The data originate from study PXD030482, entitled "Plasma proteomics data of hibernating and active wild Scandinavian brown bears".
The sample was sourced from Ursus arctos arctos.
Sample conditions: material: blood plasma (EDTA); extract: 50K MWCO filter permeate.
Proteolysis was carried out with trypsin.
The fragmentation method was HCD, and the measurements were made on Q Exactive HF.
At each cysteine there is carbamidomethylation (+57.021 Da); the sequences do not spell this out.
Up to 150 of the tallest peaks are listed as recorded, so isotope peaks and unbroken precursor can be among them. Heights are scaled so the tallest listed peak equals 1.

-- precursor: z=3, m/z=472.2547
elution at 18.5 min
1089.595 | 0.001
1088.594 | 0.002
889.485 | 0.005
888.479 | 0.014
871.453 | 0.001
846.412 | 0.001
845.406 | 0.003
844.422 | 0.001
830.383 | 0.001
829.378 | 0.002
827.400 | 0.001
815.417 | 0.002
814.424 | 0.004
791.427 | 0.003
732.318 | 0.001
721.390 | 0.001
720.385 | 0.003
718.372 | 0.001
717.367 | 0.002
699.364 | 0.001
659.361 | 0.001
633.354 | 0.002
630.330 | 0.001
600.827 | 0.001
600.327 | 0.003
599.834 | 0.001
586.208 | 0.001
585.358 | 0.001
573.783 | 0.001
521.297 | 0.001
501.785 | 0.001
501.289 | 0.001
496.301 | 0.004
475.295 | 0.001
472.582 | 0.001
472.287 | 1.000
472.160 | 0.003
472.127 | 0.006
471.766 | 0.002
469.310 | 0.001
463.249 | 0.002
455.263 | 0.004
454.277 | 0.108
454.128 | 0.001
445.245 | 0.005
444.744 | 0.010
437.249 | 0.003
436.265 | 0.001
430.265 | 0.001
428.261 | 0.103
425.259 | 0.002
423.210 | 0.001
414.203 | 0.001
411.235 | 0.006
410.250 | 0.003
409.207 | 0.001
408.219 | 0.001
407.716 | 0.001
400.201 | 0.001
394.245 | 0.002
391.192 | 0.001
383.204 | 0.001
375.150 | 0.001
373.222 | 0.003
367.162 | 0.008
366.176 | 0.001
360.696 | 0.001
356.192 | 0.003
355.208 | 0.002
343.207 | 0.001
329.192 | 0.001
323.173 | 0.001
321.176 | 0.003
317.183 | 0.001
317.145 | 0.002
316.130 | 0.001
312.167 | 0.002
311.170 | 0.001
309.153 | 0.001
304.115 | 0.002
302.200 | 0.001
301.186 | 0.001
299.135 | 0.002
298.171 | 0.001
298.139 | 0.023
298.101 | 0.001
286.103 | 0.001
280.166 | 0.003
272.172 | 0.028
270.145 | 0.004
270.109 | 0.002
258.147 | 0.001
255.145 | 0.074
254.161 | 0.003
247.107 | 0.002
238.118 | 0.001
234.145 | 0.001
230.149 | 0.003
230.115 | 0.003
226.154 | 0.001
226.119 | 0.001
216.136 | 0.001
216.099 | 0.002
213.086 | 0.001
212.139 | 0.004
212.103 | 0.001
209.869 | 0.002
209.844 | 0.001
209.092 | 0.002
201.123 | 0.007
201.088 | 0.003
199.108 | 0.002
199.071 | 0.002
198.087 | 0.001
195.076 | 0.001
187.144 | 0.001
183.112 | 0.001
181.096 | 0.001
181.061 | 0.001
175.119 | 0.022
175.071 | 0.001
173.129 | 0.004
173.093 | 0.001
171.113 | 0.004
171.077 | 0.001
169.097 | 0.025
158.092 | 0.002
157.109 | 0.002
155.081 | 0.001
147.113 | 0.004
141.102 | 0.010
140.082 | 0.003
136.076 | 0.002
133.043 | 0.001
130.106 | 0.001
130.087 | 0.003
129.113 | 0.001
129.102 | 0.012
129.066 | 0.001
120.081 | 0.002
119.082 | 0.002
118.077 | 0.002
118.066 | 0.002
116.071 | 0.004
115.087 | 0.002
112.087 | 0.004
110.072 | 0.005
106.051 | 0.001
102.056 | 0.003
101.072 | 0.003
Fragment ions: 175.119 [y1] | 425.259 [y3] | 496.301 [y4] | 633.354 [y5] | 317.183 [y5 2+] | 720.385 [y6] | 360.696 [y6 2+] | 791.427 [y7] | 888.479 [y8] | 444.744 [y8 2+] | 501.289 [y9 2+] | 1088.594 [y10] | 659.361 [y12 2+] | 199.108 [b2] | 414.203 [b4] | 157.109 [y1-H2O] | 158.092 [y1-NH3] | 871.453 [y8-NH3] | 599.834 [y11-H2O 2+] | 600.327 [y11-NH3 2+] | 181.096 [b2-H2O] | 309.153 [b3-H2O] | 171.113 [a2] | 101.072 [imm Q] | 110.072 [imm H] | 112.087 [imm R-NH3] | 129.113 [imm R] | 445.245 [y8 2+ isotope] | 600.827 [y11-NH3 2+ isotope] | 721.390 [y6 isotope] | 889.485 [y8 isotope] | 1089.595 [y10 isotope]
Top hit: PTQSLPASHAHLR
Confidence: highly likely, 90%
Theoretical neutral mass: 1413.7477 Da | Mass error: -3.8 ppm | Cleavages seen: 11 of 12 | Measured neutral mass: 1413.742 Da | Residues whose order the peaks leave open: H11-L12